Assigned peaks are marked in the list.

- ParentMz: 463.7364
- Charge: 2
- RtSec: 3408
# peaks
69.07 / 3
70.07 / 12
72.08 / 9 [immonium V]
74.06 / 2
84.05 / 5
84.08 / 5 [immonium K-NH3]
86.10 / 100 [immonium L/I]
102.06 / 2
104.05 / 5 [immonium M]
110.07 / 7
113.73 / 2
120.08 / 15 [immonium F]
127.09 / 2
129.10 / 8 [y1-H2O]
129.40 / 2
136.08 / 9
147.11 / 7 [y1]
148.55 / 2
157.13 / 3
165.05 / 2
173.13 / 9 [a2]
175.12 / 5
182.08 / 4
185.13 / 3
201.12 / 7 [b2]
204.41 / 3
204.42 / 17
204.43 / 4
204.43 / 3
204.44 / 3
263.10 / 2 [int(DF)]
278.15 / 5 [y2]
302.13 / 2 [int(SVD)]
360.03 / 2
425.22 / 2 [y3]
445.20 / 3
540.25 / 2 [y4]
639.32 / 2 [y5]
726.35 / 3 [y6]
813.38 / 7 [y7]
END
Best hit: ISSVDFMK [99%]
Modified residues: none
Molecular formula: C41H67N9O13S
Precursor error: +0.4 ppm
Backbone bonds with an ion: 7 of 7
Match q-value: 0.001
Order not shown by the fragments: none

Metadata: Protease used: trypsin. Recorded on Q Exactive.